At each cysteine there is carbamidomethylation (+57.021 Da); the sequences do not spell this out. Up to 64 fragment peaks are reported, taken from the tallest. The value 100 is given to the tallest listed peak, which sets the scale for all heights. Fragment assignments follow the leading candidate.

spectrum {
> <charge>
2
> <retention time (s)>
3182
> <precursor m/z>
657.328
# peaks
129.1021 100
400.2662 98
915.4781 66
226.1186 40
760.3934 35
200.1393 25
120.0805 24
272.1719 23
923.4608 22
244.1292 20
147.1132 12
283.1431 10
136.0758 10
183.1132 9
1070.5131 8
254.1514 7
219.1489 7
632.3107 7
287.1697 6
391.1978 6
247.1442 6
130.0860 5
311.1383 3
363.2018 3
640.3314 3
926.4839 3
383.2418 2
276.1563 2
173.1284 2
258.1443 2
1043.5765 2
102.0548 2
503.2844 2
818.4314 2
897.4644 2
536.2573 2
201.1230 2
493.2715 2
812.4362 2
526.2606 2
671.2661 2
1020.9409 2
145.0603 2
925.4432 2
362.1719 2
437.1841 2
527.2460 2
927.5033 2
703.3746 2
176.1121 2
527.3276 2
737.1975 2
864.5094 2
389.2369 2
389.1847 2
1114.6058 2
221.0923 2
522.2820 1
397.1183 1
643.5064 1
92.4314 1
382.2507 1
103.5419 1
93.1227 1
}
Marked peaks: [(147.11, "y(1) +K"), (400.27, "y(3) +PR"), (703.37, "y(6) +STD"), (760.39, "y(7) +G"), (923.46, "y(8) +Y"), (1070.51, "y(9) +F"), (145.06, "b(2) +GS"), (244.13, "b(3) +V"), (391.20, "b(4) +F"), (129.10, "y(1)-18"), (130.09, "y(1)-17"), (383.24, "y(3)-17"), (226.12, "b(3)-18"), (536.26, "b(5)-18"), (363.20, "a(4)"), (219.15, "internal VF-28"), (221.09, "internal YG"), (247.14, "internal VF"), (283.14, "internal FY-28"), (311.14, "internal FY"), (120.08, "immonium F"), (136.08, "immonium Y")]
Shortlist:
1) GSVFYGSTDPRK [secure]
Modified residues: none
Formula: C58H88N16O19
Order taken from the database: G1-S2, S7-D9, P10-R11
Likely co-fragmented peptide: LSAKPSVENLEK (2+), giving b(2) 201.12, y(2) 276.16, y(3) 389.24, y(4) 503.28, y(8) 915.48, y(9) 1043.58, y(10) 1114.61

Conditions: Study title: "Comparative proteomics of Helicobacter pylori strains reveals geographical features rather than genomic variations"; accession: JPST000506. Recorded for this sample: organism: Helicobacter pylori. Enzyme used for proteolysis: trypsin.